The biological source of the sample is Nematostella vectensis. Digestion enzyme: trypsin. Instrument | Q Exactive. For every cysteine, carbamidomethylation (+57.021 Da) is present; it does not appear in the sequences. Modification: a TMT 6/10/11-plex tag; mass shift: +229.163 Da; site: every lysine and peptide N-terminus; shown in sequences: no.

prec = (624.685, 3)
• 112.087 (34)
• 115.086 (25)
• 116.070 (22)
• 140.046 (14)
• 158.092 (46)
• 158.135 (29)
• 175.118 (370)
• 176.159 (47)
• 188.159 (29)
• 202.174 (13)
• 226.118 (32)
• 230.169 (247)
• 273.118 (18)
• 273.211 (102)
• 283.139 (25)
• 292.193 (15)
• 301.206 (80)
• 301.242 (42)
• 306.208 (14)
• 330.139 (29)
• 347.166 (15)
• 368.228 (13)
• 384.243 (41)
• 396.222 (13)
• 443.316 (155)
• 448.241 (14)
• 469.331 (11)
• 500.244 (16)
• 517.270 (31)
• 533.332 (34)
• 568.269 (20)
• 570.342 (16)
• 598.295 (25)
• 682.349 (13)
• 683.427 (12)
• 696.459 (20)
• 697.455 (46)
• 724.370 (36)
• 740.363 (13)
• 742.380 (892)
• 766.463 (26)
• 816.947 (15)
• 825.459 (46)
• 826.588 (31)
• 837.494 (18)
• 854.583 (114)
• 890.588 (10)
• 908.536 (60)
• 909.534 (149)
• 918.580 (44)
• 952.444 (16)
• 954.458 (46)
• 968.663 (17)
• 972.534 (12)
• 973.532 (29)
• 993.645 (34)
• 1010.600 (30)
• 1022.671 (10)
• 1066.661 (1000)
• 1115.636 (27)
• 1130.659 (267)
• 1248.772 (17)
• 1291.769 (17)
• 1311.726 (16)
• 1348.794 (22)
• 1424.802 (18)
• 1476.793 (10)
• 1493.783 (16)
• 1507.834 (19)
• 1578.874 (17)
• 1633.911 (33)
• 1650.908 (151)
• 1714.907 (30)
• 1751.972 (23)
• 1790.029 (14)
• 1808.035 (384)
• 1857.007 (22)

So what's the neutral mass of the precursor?
1871.033 Da, i.e. (m/z − 1.00728) × 3.

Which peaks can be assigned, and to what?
[(1066.66, "b6-CH4SO"), (742.38, "y7"), (175.12, "y1"), (1130.66, "b6"), (230.17, "whole tag"), (854.58, "b4-CH4SO"), (273.21, "a1"), (301.21, "b1"), (954.46, "y9"), (158.09, "y1-NH3"), (918.58, "b4"), (384.24, "b2-CH4SO"), (724.37, "y7-H2O"), (112.09, "imm(R-NH3)"), (533.33, "a3"), (517.27, "y5"), (330.14, "y3-NH3"), (283.14, "internal PQG"), (1348.79, "b9-CH4SO"), (568.27, "internal PQGLGD"), (1507.83, "y12-CH4SO"), (1424.80, "y11"), (273.12, "y2-NH3"), (1291.77, "b8-CH4SO"), (570.34, "internal KPD"), (1311.73, "y10"), (500.24, "y5-NH3"), (347.17, "y3"), (448.24, "b2"), (396.22, "internal PQGL"), (683.43, "internal IKPD"), (890.59, "a4")]

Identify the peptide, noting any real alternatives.
AM(ox)IKPDPQGLGDR [confident, 99%]

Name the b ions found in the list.
b1, b2, b4 and b6.

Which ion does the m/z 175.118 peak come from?
Ion: y1. m/z: 175.118. Corresponds to the last residue (R), charge 1+.

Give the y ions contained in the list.
y1, y3, y5, y7, y9, y10 and y11.

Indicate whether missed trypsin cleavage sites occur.
None.